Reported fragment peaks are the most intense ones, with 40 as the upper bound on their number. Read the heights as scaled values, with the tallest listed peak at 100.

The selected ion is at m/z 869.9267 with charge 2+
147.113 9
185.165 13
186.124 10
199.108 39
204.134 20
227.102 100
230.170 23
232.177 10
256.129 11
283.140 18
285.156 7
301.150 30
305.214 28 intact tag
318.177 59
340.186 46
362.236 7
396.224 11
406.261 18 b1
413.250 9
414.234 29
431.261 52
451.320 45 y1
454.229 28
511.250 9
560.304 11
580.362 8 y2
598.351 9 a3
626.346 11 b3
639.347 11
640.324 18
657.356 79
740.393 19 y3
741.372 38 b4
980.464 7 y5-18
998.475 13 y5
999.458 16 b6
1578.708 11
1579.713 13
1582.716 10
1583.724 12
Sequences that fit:
- (+304.21)-TGYDEEC(+57.02)EK(+304.21) (confidence 99%)
Modifications: a TMTpro tag on the N-terminus, carbamidomethylation on C7 and a TMTpro tag on K9 | Elemental formula: C61[13C]14H117N13[15N]4O27S | Bonds covered: 6 of 8 | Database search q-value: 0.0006 | Measured neutral mass: 1737.839 Da

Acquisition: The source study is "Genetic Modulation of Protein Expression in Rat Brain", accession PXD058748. Sample origin: Rattus norvegicus. Recorded for this sample: material: whole brain. Peptides were produced with trypsin as the protease. Run on Orbitrap Fusion, fragmented with HCD.